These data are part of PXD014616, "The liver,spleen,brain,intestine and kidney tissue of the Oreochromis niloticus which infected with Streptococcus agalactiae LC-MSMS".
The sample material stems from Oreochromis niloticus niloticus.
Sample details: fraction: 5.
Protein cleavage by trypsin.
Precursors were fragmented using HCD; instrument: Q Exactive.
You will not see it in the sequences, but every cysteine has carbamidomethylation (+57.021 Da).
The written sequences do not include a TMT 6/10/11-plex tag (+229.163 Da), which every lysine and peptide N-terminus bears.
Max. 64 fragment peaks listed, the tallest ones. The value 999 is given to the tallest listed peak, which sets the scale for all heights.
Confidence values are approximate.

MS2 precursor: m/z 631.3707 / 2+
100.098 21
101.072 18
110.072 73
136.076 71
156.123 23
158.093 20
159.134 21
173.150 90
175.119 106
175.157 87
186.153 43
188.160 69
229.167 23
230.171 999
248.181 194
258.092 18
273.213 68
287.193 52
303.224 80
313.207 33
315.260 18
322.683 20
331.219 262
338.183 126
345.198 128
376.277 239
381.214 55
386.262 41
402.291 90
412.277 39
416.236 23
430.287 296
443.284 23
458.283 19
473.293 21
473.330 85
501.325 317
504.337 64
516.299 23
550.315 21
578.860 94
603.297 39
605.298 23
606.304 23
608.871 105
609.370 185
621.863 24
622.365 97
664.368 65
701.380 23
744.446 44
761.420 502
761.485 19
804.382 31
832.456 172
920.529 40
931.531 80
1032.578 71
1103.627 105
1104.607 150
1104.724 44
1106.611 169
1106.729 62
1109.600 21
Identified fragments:
  376.28 y1 +K
  504.34 y2 +Q
  664.37 y3 +C
  761.42 y4 +P
  381.21 y4^2
  832.46 y5 +A
  931.53 y6 +V
  331.22 b1 +T
  430.29 b2 +V
  501.33 b3 +A
  412.28 b2-H2O
  303.22 a1
  402.29 a2
  473.33 a3
  622.37 precursor-H2O^2
  101.07 immonium Q
  230.17 intact tag
Likeliest peptide: TVAPCQK, confident
Modified residues: only the fixed ones; Calculated mass: 1260.7266 Da; Matched intensity: 56%; Cleavages seen: 6 of 6; Species: Oreochromis niloticus; Observed mass: 1260.727 Da; Order not shown by the fragments: none